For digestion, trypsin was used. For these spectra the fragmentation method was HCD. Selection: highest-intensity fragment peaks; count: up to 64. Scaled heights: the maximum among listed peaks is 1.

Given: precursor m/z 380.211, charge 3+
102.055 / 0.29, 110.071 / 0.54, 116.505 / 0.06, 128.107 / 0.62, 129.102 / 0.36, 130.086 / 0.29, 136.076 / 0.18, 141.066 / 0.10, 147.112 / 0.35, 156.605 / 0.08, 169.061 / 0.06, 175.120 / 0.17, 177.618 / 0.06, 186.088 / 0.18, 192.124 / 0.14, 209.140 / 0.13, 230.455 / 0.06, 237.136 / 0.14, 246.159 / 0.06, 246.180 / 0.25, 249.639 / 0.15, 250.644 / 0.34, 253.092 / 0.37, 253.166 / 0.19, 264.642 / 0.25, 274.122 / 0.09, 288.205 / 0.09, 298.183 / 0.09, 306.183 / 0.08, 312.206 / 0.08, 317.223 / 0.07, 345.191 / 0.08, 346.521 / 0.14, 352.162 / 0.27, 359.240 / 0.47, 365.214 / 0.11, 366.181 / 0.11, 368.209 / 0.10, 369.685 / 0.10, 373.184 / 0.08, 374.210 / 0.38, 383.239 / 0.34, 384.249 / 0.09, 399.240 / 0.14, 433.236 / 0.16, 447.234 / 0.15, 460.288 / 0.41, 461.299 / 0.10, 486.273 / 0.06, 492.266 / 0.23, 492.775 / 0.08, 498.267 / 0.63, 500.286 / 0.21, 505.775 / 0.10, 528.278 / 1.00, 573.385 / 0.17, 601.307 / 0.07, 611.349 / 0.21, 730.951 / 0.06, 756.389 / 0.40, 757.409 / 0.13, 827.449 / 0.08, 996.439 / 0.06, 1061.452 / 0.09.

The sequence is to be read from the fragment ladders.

The neutral mass calculated from the precursor m/z 380.211 and charge 3+ is 1137.611 Da.

Here is the y series, read from the C-terminus and starting from water plus a proton (19.018):
y1 147.112: +128.094 = K
y2 246.180: +99.068 = V
y3 383.239: +137.059 = H
y4 498.267: +115.028 = D
y5 611.349: +113.082 = L/I
Gap between the last y ion and the whole peptide (MH+): 527.27 = an unresolved gap

b series (read from the N-terminus; start 1.007, a proton):
b(n) 312.206: +311.199 = an unresolved gap
b(n) 399.240: +87.034 = S
b(n) 528.278: +129.038 = E
b(n) 756.389: +228.111 = a gap that fits D + L/I, or E + V, or M + P (order open)
Mass difference, last b ion to MH+ minus H2O: 364.22 = an unresolved gap

Together the steps give [311.199 Da]SELDHVK, with each open stretch written as its mass. L stands for leucine or isoleucine, which have the same mass.

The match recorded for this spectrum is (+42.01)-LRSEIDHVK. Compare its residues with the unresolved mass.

(+42.01)-LR accounts for the 311.199 gap (calc. 311.196).
The whole peptide comes to 1137.614 Da, against 1137.611 measured.

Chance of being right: 99%
Ions assigned: 147.112 y1; 246.180 y2; 383.239 y3; 192.124 y3++; 498.267 y4; 249.639 y4++; 611.349 y5; 306.183 y5++; 492.266 y8++; 312.206 b2; 156.605 b2++; 399.240 b3; 528.278 b4; 264.642 b4++; 756.389 b6; 447.234 b7++; 129.102 y1-H2O; 130.086 y1-NH3; 128.107 a1; 500.286 a4; 374.210 prec-H2O+++; 209.140 HV-CO internal; 237.136 HV internal; 253.092 DH internal; 352.162 DHV internal; 373.184 RSE internal; 102.055 E immonium; 110.071 H immonium